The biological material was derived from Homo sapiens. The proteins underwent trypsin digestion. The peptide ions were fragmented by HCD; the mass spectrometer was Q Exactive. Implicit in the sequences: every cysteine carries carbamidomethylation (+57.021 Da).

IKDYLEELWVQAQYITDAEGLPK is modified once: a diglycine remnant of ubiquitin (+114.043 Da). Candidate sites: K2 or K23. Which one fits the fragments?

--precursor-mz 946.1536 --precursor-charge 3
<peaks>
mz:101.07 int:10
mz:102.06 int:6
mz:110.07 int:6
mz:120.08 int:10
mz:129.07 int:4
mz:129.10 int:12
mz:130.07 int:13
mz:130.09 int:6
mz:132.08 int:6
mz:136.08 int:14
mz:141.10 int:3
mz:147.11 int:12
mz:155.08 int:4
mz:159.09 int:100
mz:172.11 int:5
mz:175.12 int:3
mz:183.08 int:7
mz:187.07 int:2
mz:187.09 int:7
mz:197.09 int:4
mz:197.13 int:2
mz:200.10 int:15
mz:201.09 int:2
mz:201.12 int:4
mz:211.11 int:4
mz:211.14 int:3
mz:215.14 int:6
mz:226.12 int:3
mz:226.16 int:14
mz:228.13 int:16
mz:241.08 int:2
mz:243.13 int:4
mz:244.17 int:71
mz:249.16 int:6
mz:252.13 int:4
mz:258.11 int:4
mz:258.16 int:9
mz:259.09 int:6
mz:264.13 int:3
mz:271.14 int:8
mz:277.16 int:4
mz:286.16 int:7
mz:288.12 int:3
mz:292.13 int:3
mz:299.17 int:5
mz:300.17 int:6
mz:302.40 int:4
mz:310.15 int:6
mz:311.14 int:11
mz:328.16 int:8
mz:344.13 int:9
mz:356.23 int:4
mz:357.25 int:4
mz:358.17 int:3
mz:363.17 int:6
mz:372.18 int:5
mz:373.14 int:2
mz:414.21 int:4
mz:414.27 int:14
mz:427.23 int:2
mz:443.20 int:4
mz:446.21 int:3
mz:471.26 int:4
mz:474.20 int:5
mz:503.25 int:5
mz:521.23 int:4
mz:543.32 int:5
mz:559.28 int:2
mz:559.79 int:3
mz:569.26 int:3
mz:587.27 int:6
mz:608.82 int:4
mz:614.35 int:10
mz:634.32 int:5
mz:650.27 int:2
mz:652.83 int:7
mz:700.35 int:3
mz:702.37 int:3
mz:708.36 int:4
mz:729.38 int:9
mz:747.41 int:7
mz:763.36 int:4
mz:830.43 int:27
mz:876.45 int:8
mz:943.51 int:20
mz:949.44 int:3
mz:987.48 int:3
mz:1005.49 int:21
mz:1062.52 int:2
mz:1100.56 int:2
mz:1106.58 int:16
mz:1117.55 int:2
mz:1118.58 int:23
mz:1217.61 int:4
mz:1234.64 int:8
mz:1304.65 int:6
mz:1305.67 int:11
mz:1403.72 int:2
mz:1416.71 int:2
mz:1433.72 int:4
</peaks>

K2 is the site: IK[+114.0429]DYLEELWVQAQYITDAEGLPK. The modification must be on K2, not on K23, to fit y(2) at 244.17, y(8) at 830.43 and b(8) at 1118.58.

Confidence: very high
Fragment ions: 147.11: y(1); 244.17: y(2); 357.25: y(3); 414.27: y(4); 543.32: y(5); 614.35: y(6); 729.38: y(7); 830.43: y(8); 943.51: y(9); 1106.58: y(10); 1234.64: y(11); 1305.67: y(12); 1433.72: y(13); 356.23: b(2); 471.26: b(3); 634.32: b(4); 747.41: b(5); 876.45: b(6); 1005.49: b(7); 503.25: b(7)(2+); 1118.58: b(8); 559.79: b(8)(2+); 1304.65: b(9); 652.83: b(9)(2+); 1403.72: b(10); 702.37: b(10)(2+); 129.10: y(1)-18; 130.09: y(1)-17; 226.16: y(2)-18; 1217.61: y(11)-17; 608.82: y(11)-18(2+); 1416.71: y(13)-17; 708.36: y(13)-18(2+); 987.48: b(7)-18; 1100.56: b(8)-18; 172.11: internal QA-28; 183.08: internal AE-18; 187.07: internal DA; 197.13: internal IT-18; 200.10: internal QA; 201.09: internal AE; 211.14: internal LP; 215.14: internal IT; 228.13: internal VQ; 241.08: internal EE-18; 243.13: internal LE; 249.16: internal YL-28; 258.11: internal AEG; 258.16: internal WV-28; 259.09: internal EE; 264.13: internal QY-28; 277.16: internal YL; 286.16: internal WV; 288.12: internal TDA; 292.13: internal QY; 299.17: internal VQA; 300.17: internal LW; 328.16: internal QAQ; 358.17: internal K[+114.0429]D; 363.17: internal AQY; 372.18: internal LEE; 373.14: internal DAEG; 414.21: internal WVQ; 427.23: internal VQAQ; 521.23: internal K[+114.0429]DY; 101.07: immonium Q; 102.06: immonium E; 136.08: immonium Y; 159.09: immonium W